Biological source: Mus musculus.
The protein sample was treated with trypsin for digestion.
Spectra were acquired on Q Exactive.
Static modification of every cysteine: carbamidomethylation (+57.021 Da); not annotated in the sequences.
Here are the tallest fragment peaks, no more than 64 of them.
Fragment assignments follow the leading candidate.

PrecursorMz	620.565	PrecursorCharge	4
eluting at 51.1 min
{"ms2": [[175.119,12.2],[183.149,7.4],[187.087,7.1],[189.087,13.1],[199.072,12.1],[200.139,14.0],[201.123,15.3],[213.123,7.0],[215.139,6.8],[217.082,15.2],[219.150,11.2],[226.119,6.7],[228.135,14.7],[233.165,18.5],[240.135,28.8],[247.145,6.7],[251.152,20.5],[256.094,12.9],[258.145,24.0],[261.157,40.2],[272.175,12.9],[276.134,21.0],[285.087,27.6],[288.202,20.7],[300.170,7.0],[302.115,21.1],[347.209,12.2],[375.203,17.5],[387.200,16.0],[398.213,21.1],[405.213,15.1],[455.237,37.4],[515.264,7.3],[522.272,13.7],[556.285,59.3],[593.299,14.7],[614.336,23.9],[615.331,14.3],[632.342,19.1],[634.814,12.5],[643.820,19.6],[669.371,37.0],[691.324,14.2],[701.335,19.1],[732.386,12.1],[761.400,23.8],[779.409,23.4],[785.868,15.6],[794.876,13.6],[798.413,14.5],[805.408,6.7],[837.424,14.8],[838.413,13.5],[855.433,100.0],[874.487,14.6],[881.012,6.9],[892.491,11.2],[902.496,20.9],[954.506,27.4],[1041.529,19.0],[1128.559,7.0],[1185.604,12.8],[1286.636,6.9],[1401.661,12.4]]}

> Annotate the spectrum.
{"y2 +NK": 261.157, "y3 +H": 398.213, "y4 +G": 455.237, "y5 +T": 556.285, "y6 +I": 669.371, "y7 +E": 798.413, "y8 +G": 855.433, "y9 +V": 954.506, "y10 +S": 1041.529, "y11 +S": 1128.559, "y12 +G": 1185.604, "y12^2+": 593.299, "y13 +T": 1286.636, "y13^2+": 643.820, "y14 +D": 1401.661, "y14^2+": 701.335, "b2 +EK": 258.145, "b3 +F": 405.213, "b6 +GAV": 632.342, "b7 +F": 779.409, "b8 +L": 892.491, "y8-18": 837.424, "y8-17": 838.413, "y13-18^2+": 634.814, "y15-17^2+": 785.868, "b2-18": 240.135, "b3-18": 387.200, "b5-18": 515.264, "b6-18": 614.336, "b7-18": 761.400, "b8-18": 874.487, "internal DT-28": 189.087, "internal DT-18": 199.072, "internal IT": 215.139, "internal DT": 217.082, "internal VF-28": 219.150, "internal GAV": 228.135, "internal VF": 247.145, "internal LW-28": 272.175, "internal FGA": 276.134, "internal LW": 300.170, "internal WD": 302.115, "internal FGAV": 375.203}

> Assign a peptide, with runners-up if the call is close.
#1 EKFGAVFLWDTGSSVGEITGHNK: 0.99